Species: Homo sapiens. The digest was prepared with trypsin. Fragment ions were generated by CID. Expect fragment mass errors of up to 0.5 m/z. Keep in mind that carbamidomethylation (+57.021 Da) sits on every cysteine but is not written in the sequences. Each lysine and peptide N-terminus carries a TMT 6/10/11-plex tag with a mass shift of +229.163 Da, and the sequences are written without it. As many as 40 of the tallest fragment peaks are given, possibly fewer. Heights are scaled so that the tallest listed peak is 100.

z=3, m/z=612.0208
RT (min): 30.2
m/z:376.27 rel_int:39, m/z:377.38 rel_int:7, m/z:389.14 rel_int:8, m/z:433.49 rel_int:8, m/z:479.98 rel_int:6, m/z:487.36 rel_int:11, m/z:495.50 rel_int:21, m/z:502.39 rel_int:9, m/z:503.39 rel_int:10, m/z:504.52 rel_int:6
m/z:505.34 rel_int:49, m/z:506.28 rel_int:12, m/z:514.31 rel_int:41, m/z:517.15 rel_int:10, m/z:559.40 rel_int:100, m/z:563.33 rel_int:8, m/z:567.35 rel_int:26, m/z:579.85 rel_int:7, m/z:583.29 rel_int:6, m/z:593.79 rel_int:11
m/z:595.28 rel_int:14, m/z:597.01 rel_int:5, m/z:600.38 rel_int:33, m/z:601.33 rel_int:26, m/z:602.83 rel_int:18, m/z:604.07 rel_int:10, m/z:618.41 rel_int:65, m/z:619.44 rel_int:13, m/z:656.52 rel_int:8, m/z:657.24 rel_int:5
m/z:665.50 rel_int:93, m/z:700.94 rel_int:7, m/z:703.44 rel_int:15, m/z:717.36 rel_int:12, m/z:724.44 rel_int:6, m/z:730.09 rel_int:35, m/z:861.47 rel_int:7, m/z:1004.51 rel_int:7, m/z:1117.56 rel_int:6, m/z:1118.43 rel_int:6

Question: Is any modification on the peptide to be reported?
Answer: Modifications to report: none.

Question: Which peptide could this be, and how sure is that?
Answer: NAVSPYQQVIEK (firm)

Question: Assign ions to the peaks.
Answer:
  376.27 y1+
  377.38 y1+ isotope
  487.36 y6++ or y2-H2O+
  495.50 b7++
  505.34 y2+
  506.28 y2+ isotope
  514.31 b3+
  559.40 b8++
  583.29 b4-H2O+
  618.41 y3+
  619.44 y3+ isotope
  656.52 b10-H2O++
  665.50 b10++
  717.36 y4+
  730.09 b11++
  861.47 b6+
  1117.56 b8+

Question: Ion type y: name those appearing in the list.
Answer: y1, y2, y3 and y4.

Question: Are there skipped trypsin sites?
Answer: Zero.

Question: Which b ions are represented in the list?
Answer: b3, b6, b7, b8, b10 and b11.

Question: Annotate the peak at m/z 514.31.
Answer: The ion at m/z 514.31 is b3+, corresponding to the first 3 residues (NAV), charge 1+.